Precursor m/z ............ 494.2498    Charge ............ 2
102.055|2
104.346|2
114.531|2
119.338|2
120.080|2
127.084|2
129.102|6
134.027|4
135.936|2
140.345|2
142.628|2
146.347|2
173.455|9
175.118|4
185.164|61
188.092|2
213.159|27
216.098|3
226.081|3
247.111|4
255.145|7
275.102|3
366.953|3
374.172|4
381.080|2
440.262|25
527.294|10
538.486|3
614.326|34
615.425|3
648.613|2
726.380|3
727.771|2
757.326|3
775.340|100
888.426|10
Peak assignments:
775.34  y7
185.16  a2
614.33  y6
213.16  b2
440.26  y4
527.29  y5
888.43  y8
255.15  y2-NH3
175.12  y1
374.17  b3
757.33  y7-H2O
Proposed sequence: VLC[Carboxymethyl]SSPAPR
Probability: 0.99
Elemental formula: C41H70N12O14S
Calculated monoisotopic mass: 986.4855 Da
Intensity explained: 80%
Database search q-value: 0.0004
Observed mass: 986.485 Da
Order not shown by the fragments: P6-P8

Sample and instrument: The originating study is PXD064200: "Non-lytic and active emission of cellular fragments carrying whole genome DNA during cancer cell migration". The biological source of the sample is Mus musculus. Protease for the digest: trypsin. MS instrument: Orbitrap Fusion.